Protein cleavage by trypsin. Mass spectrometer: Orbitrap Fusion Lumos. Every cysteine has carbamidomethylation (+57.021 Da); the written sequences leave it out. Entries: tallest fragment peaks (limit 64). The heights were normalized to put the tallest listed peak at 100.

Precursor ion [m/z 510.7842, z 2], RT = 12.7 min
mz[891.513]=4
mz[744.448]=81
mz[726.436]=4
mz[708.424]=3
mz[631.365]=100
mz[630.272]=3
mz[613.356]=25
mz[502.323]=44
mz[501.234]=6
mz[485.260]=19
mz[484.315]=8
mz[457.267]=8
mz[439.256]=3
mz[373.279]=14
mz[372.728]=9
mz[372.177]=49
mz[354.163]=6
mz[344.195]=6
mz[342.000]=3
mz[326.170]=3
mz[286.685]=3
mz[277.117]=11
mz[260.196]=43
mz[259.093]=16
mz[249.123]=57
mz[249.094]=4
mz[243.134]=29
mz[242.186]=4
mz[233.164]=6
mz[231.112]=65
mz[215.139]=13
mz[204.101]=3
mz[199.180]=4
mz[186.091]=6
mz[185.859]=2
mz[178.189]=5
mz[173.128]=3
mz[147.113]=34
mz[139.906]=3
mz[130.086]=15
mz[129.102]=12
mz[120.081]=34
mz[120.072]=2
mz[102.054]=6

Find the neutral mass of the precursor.
With 1.00728 as the proton mass, (m/z − 1.00728) × 2 = 1019.554 Da.

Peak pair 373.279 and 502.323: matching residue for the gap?
The spacing comes out at 129.044. That corresponds to glutamate (E), residue mass 129.043.

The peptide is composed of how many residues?
8 residues.

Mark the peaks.
mz,ion
102.05,a1
120.08,Imm-F
129.10,y1-H2O
130.09,y1-NH3
147.11,y1
215.14,internal LE-CO
242.19,y2-H2O
243.13,internal LE
249.12,a2
259.09,internal EE
260.20,y2
277.12,b2
354.16,internal LEE-H2O
372.18,internal LEE
372.73,y6(2+)
373.28,y3
484.32,y4-H2O
485.26,internal LEEI
501.23,b4-H2O
502.32,y4
613.36,y5-H2O
630.27,b5-H2O
631.37,y5
726.44,y6-H2O
744.45,y6
891.51,y7

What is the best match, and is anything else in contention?
EFLEEIIK
Confidence: highly likely
Not ruled out: EFLEELLK, less likely
The sequence fits with Ile and with Leu.

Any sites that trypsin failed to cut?
Missed sites: 0.

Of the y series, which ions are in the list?
y1, y2, y3, y4, y5, y6 and y7.

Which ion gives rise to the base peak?
m/z 631.365 = y5; the last 5 residues (EEIIK), charge 1+.

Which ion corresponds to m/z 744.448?
m/z 744.448 represents y6, namely the last 6 residues (LEEIIK), charge 1+.